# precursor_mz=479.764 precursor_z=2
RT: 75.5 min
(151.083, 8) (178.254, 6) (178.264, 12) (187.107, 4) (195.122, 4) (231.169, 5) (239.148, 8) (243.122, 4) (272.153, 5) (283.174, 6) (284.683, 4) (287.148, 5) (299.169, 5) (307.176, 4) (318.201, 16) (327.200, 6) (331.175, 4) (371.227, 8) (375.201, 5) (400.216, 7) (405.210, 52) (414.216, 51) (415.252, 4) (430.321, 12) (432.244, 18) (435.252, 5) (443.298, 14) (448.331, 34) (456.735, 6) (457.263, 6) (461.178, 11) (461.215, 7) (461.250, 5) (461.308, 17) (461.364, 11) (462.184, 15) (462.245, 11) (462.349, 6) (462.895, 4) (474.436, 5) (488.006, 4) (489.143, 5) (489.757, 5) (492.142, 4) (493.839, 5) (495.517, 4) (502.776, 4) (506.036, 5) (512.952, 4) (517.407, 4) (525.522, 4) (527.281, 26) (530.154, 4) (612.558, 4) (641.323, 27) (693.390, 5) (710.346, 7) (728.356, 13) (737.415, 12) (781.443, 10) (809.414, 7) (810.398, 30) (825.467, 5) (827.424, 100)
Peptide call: NALDLNSVL, 99%
Modified residues: none
Formula: C41H71N11O15
Share of listed intensity explained: 35%
Bonds covered: 5 of 8
Protein match: Aminoacyl tRNA synthase complex-interacting multifunctional protein 2 (AIMP2, Q13155)
Residues: 104-112
Organism: Homo sapiens
Precursor neutral mass: 957.513 Da
Ion assignments:
(151.083, 8)[none] (178.254, 6)[none] (178.264, 12)[none] (187.107, 4)[none] (195.122, 4)[none] (231.169, 5)[y2] (239.148, 8)[none] (243.122, 4)[none] (272.153, 5)[none] (283.174, 6)[none] (284.683, 4)[none] (287.148, 5)[none] (299.169, 5)[b3] (307.176, 4)[none] (318.201, 16)[y3] (327.200, 6)[none] (331.175, 4)[none] (371.227, 8)[none] (375.201, 5)[none] (400.216, 7)[none] (405.210, 52)[none] (414.216, 51)[none] (415.252, 4)[none] (430.321, 12)[none] (432.244, 18)[y4] (435.252, 5)[none] (443.298, 14)[none] (448.331, 34)[none] (456.735, 6)[none] (457.263, 6)[none] (461.178, 11)[none] (461.215, 7)[none] (461.250, 5)[none] (461.308, 17)[none] (461.364, 11)[none] (462.184, 15)[none] (462.245, 11)[none] (462.349, 6)[none] (462.895, 4)[none] (474.436, 5)[none] (488.006, 4)[none] (489.143, 5)[none] (489.757, 5)[none] (492.142, 4)[none] (493.839, 5)[none] (495.517, 4)[none] (502.776, 4)[none] (506.036, 5)[none] (512.952, 4)[none] (517.407, 4)[none] (525.522, 4)[none] (527.281, 26)[b5] (530.154, 4)[none] (612.558, 4)[none] (641.323, 27)[b6] (693.390, 5)[none] (710.346, 7)[b7-H2O] (728.356, 13)[b7] (737.415, 12)[none] (781.443, 10)[none] (809.414, 7)[b8-H2O] (810.398, 30)[b8-NH3] (825.467, 5)[none] (827.424, 100)[b8]

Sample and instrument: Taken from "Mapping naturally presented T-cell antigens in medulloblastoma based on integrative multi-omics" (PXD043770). Organism(s): Homo sapiens. Sample details: material: brain tumor tissue; clinical group: medulloblastoma; extract: HLA class I immunoprecipitation (W6/32). Take into account that no protease digestion was applied to these peptides. Spectra were recorded on Orbitrap Fusion Lumos using CID fragmentation.